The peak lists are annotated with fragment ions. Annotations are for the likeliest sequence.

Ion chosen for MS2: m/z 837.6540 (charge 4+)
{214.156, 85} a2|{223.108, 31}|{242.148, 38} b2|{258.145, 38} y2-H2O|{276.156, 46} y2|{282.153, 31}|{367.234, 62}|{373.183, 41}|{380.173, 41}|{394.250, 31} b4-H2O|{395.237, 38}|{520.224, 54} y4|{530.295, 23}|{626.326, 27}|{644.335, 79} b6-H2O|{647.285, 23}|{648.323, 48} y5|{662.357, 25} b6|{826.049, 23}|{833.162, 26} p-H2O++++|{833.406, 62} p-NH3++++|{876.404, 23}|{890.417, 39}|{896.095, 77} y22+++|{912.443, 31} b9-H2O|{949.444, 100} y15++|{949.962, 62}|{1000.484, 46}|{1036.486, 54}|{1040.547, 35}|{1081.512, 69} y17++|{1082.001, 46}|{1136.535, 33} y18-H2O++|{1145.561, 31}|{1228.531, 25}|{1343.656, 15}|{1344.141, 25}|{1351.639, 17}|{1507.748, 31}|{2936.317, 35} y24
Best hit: QIGIYSPNGQQYTPQDREQVAYYKEDEK - 90%
Mods: none; Intensity explained: 53%; Species: Escherichia coli; Neutral mass: 3346.587 Da

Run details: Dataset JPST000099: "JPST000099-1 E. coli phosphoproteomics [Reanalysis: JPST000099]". Sampled organism(s): Escherichia coli. Sample conditions: extract: phosphopeptide enrichment. The proteins were cleaved with trypsin. Acquired on TripleTOF 5600.